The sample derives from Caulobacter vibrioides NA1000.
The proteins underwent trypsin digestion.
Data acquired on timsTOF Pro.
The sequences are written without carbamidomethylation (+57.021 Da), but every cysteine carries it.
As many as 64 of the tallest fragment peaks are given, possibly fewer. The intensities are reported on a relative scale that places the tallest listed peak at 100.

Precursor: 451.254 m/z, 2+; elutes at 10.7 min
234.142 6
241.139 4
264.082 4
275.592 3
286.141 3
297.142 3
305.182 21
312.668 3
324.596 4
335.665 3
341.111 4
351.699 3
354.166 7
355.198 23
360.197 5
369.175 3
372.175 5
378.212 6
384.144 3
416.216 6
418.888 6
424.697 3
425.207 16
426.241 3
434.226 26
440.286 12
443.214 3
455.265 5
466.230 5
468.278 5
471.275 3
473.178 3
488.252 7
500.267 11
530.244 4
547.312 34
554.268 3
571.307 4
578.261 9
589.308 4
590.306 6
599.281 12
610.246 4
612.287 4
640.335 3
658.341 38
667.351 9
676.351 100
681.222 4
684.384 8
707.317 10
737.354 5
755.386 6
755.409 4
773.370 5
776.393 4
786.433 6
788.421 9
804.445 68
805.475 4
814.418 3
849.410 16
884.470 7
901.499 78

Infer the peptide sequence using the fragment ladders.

The uncharged mass of the precursor at m/z 451.254 (2+) is 900.493 Da.

The y ladder begins at 19.018 (water plus a proton) and is read from the C-terminus:
y2 234.142: +215.124 = a gap, perhaps K + S
y3 305.182: +71.040 = A
y4 434.226: +129.044 = E
y5 547.312: +113.086 = L/I
y6 676.351: +129.039 = E
y7 804.445: +128.094 = K
Last y -> MH+ (whole peptide): 97.06 = P

The b ladder begins at 1.007 (a proton) and is read from the N-terminus:
b? 355.198: +354.191 = a gap that this step does not resolve
b? 468.278: +113.080 = L/I
b? 755.386: +287.108 = a gap, perhaps T + W
How far from the last b ion to MH+ minus water? 128.10 = K

b 755.386 plus y 234.142 differs from the neutral mass plus two protons by 87.02 = S

The peptide matched here is PKEIEASK; its mass is calculated as 900.492 Da. Telling L from I takes more than these masses.

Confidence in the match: 99%
What each peak is:
234.142 y2
305.182 y3
354.166 internal EIE-H2O
355.198 b3
372.175 internal EIE
416.216 y4-H2O
434.226 y4
440.286 a4
443.214 internal EIEA
468.278 b4
547.312 y5
658.341 y6-H2O
676.351 y6
755.386 b7
786.433 y7-H2O
804.445 y7
901.499 parent